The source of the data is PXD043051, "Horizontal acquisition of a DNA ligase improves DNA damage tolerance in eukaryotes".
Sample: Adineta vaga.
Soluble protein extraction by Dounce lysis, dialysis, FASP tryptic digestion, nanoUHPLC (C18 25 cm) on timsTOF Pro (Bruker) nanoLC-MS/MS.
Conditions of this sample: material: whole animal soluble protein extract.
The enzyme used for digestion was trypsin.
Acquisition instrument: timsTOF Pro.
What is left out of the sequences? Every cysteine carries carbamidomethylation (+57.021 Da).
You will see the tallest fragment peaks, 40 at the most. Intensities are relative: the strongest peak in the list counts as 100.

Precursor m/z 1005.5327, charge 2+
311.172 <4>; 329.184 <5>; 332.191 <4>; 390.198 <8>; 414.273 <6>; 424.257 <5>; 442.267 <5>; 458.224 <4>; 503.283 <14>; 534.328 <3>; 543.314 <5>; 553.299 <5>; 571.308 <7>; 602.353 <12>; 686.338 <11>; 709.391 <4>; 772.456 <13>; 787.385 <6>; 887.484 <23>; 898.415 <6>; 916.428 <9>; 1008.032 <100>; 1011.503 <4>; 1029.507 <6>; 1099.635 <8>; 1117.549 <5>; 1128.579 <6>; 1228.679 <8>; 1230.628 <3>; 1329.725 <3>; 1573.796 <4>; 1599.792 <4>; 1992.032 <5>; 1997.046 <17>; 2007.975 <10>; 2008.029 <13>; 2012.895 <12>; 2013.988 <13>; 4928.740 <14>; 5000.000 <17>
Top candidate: YLATLFALSENNVEIGQK
Chance of being right: 60%
Runners-up: something else, probability 40%
Observed mass: 2009.051 Da
Ion assignments: 332.191 y3, 709.391 b6, 1117.549 y10, 1230.628 y11